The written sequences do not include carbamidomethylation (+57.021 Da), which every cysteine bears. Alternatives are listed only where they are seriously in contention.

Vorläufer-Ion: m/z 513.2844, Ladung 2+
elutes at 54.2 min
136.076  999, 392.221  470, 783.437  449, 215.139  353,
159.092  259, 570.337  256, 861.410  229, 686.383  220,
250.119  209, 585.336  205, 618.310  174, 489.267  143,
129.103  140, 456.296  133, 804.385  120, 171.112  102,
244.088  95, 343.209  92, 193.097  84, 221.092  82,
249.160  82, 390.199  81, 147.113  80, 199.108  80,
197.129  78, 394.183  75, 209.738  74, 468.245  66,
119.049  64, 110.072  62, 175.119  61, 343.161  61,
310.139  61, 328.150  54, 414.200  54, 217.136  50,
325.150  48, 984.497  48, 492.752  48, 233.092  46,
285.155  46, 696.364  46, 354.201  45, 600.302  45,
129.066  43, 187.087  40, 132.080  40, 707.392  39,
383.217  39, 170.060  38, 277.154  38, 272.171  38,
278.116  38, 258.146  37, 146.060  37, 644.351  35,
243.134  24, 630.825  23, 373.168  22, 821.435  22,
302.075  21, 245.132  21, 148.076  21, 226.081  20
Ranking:
- EIPTEIAPR (very strong, 99%)
Modified residues: none
Molecular formula: C45H76N12O15
Calculated mass: 1024.5553 Da
Precursor mass error: -1.0 ppm
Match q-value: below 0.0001
Source protein: UDP-glucose 4-epimerase (BSQ49_09970, A0A3Q8CA45)
Organism: Liquorilactobacillus hordei
Peak labels: y7++ at 392.221; y7+ at 783.437; a2+ at 215.139; y6+ at 686.383; y5+ at 585.336; y4+ at 456.296; y3+ at 343.209; y1+ at 175.119; int(PTE-H2O) at 310.139; int(PTE) at 328.150; y7-H2O++ at 383.217; y2+ at 272.171; b2+ at 243.134

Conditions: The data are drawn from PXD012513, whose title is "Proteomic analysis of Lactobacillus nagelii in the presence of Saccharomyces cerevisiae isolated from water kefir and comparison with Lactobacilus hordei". Sample conditions: organism: Liquorilactobacillus hordei; strain: TMW 1.1822; material: whole culture cells; treatment: none (single culture); time: 10 hour; medium: water kefir medium. Enzyme: trypsin. Precursors were fragmented using HCD; instrument: Q Exactive HF.